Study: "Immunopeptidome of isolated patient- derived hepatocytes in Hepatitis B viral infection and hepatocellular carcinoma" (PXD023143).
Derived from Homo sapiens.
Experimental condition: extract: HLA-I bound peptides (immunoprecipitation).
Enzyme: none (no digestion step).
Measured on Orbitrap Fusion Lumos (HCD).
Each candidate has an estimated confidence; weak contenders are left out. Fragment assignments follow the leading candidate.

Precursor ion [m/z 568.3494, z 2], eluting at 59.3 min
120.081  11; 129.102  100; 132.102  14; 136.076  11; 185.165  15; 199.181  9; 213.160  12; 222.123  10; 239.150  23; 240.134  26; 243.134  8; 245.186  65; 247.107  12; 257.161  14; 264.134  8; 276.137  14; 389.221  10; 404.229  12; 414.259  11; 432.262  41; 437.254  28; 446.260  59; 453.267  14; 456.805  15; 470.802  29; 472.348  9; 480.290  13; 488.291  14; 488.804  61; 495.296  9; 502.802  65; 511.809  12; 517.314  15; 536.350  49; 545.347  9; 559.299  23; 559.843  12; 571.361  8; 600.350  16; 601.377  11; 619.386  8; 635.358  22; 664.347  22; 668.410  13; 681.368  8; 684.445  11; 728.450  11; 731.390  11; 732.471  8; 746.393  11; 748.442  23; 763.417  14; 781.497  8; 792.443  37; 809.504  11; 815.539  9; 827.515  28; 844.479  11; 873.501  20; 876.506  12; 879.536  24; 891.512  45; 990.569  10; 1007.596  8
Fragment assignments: 132.10 is y1, 245.19 is y2, 472.35 is y4, 619.39 is y5, 732.47 is y6, 879.54 is y7, 1007.60 is y8, 257.16 is b2, 404.23 is b3, 517.31 is b4, 664.35 is b5, 792.44 is b6, 891.51 is b7, 446.26 is b7^2, 502.80 is b8^2, 815.54 is y7-CH4SO, 990.57 is y8-NH3, 239.15 is b2-H2O, 240.13 is b2-NH3, 600.35 is b5-CH4SO, 728.45 is b6-CH4SO, 827.52 is b7-CH4SO, 873.50 is b7-H2O, 437.25 is b7-H2O^2, 536.35 is p-CH4SO^2, 185.17 is int VL-CO, 213.16 is int VL, 276.14 is int M[+15.9949]K, 389.22 is int QFL, 488.29 is int LM[+15.9949]KV, 120.08 is F immonium
Proposed sequence: KQFLM[+15.9949]KVLI, 0.99
Mods: oxidation on M5; Formula: C54H94N12O12S; Error: +0.7 ppm; Matched intensity: 55%; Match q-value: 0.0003; Protein match: Serine/threonine-protein phosphatase 2A 56 kDa regulatory subunit alpha isoform (PPP2R5A, Q15172); Protein positions: 269-277; Measured neutral mass: 1134.684 Da; Residues whose order the peaks leave open: none